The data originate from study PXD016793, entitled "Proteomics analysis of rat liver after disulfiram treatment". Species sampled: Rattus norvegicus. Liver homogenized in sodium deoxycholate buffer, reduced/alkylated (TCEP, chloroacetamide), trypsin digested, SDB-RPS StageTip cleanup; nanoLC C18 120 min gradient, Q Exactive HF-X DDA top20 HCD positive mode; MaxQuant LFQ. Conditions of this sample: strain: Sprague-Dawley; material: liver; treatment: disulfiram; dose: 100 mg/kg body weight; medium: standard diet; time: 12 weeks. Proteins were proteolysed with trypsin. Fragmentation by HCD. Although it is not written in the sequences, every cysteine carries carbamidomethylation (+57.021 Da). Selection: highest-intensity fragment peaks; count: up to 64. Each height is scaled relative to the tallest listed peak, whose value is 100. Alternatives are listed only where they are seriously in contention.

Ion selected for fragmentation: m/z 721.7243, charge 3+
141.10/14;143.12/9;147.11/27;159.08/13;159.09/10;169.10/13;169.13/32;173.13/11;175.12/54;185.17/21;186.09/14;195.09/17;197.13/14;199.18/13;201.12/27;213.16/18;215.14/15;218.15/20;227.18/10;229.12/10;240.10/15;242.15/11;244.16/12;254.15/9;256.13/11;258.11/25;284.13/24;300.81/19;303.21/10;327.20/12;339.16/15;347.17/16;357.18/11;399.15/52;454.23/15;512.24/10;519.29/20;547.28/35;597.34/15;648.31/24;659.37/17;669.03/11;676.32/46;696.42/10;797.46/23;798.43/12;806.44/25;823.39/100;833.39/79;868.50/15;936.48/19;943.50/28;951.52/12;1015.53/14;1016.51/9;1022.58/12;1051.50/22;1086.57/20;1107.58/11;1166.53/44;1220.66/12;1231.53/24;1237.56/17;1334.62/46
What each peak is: 943.50 y8; 147.11 y1; 201.12 y2-NH3; 806.44 y7; 218.15 y2; 659.37 y6; 159.08 b2; 1220.66 b12; 1107.58 b11; 669.03 y18+++; 256.13 b3
Hits: {"TGPVTLHTQTAIHFAEQLAK": "very likely, 90%"}
Mass error: +1.2 ppm; Bonds covered: 8 of 19; Protein match: RNA 3'-terminal phosphate cyclase (Rtca, A0A8I6AF49); Residues: 314-333; Taxon: Rattus norvegicus